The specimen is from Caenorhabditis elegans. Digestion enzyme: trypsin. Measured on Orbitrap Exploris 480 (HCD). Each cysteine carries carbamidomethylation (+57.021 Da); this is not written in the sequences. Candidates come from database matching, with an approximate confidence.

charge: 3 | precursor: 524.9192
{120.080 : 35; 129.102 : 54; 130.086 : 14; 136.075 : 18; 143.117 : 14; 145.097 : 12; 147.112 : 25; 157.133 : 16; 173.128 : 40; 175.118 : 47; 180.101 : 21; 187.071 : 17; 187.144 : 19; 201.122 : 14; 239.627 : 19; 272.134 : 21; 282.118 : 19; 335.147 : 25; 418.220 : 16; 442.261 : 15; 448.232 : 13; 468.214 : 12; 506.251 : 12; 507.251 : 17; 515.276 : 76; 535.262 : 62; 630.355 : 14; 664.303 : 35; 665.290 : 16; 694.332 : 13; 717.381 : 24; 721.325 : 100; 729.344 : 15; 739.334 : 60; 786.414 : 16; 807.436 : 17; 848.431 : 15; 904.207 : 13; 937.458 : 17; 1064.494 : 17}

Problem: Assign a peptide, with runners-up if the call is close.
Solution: {"SGHLSEAGLGESICR": "secure"}

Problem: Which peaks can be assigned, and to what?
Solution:
175.118,y1 +R
335.147,y2 +C
448.232,y3 +I
535.262,y4 +S
664.303,y5 +E
721.325,y6 +G
282.118,b3 +SGH
739.334,b8

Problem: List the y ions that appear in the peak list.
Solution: y1, y2, y3, y4, y5 and y6.

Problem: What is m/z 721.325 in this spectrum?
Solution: m/z 721.325, ion y6, the last 6 residues (GESICR), charge 1+.